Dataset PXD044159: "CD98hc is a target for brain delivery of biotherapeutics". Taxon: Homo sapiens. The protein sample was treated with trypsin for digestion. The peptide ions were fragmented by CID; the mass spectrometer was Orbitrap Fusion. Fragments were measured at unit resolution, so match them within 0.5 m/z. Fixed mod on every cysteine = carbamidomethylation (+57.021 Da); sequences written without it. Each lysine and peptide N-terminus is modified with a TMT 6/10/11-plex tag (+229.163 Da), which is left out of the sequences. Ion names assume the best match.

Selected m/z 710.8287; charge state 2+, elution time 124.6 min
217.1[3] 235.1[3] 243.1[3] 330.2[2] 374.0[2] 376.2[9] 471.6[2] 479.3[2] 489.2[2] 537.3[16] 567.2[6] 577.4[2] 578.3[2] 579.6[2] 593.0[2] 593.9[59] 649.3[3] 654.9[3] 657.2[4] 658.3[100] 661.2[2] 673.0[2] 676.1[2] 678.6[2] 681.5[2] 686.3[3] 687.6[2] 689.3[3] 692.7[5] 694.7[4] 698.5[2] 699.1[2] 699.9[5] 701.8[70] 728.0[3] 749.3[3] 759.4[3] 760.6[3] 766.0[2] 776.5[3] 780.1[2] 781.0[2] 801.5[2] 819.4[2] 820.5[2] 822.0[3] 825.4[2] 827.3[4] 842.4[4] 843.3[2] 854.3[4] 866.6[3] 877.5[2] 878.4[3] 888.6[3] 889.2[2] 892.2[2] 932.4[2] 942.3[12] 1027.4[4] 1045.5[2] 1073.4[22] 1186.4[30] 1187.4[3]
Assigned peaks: {"y2": 235.1, "y7": 854.3, "b3": 567.2, "b5": 827.3, "b6": 942.3, "b7": 1073.4, "b8": 1186.4, "y2-H2O": 217.1, "p-H2O^2": 701.8, "b8+i": 1187.4}
Assignment: SYSPYDMLES
Assignment confidence: secure
Not ruled out: n/a
Chemical formula: C60[13C]4H94N11[15N]O22S | Theoretical neutral mass: 1419.6431 Da | Intensity explained: 34% | Bonds covered: 5 of 9 | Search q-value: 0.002 | Cleavage: one end was not made by the enzyme | Residues the ladder does not order: S1-S3, P4-Y5, E9-S10